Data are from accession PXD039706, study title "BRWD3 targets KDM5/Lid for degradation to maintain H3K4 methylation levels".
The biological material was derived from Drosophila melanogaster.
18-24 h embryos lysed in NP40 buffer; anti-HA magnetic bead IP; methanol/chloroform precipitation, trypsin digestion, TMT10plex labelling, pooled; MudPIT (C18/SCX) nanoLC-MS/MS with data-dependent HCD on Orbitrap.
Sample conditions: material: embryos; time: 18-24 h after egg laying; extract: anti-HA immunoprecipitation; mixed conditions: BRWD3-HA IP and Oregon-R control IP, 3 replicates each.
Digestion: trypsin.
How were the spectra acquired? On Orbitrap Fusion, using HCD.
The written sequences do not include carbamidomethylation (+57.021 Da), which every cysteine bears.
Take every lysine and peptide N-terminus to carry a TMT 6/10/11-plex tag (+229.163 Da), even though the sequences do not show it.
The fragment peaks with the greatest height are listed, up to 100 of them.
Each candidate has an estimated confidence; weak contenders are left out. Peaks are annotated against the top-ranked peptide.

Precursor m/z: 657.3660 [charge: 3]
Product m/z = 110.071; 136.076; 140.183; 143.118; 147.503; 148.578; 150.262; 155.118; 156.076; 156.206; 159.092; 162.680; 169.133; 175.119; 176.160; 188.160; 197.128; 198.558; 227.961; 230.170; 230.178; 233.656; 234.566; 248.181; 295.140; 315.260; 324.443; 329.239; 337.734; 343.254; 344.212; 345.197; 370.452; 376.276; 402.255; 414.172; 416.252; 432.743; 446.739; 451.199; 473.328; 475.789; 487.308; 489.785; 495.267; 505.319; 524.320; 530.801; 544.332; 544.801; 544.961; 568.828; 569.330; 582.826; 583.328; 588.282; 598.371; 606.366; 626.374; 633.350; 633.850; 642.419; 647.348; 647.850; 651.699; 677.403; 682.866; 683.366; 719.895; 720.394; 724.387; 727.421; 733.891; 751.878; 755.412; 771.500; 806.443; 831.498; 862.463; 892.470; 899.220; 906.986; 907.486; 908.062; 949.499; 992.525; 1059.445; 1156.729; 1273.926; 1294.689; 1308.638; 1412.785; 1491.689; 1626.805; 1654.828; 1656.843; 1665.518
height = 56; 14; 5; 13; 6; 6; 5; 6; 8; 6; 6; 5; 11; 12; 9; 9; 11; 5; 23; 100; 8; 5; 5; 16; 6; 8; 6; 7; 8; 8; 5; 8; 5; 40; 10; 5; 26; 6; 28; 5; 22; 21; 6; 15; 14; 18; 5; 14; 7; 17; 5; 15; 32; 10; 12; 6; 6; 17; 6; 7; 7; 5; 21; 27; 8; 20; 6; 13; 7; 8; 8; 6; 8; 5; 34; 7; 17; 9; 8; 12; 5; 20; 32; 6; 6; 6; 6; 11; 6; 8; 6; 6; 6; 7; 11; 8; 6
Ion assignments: 376.276 = y1 +K, 505.319 = y2 +E, 606.366 = y3 +T, 677.403 = y4 +A, 806.443 = y5 +E, 992.525 = y6 +W, 345.197 = b1 +D, 831.498 = b3 +KE, 416.252 = b3++, 489.785 = b4++ +F, 582.826 = b5++ +W, 647.348 = b6++ +E, 682.866 = b7++ +A, 487.308 = y2-H2O, 724.387 = b8-H2O++, 159.092 = imm(W), 230.170 = tag ion, 583.328 = b5++ 13C, 647.850 = b6++ 13C
What it could be:
1. DKEFWEATEK (confidence 0.99)
Formula: C82[13C]12H143N16[15N]3O26
Theoretical neutral mass: 1969.0765 Da
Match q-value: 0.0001
Source protein: Eukaryotic translation initiation factor 3 subunit A (eIF3a, Q9VN25)
Protein positions: 724-733
Taxon: Drosophila melanogaster